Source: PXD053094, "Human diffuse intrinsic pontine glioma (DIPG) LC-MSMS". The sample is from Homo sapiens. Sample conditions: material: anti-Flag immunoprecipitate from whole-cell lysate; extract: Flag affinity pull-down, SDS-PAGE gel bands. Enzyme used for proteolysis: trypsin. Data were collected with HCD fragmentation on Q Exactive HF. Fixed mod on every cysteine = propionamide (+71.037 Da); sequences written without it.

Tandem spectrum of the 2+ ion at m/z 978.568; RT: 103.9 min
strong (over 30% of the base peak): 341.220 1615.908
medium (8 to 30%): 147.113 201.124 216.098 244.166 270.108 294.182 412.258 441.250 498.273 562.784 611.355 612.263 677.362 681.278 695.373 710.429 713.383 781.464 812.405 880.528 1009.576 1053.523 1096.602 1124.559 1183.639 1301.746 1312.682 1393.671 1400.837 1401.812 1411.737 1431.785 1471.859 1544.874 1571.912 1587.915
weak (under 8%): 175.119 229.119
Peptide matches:
1. GLSQVAVTVQALLELAPPK + a sodium ion in place of a proton (+21.982 Da) (site open) [0.40]
Fragment assignments: 341.220 = y3 | 1615.908 = b16 | 1587.915 = a16 | 1471.859 = y14 | 1301.746 = y12 | 244.166 = y2 | 147.113 = y1 | 1431.785 = b14 | 201.124 = int(LS) | 216.098 = int(SQ) | 1544.874 = b15 | 412.258 = y4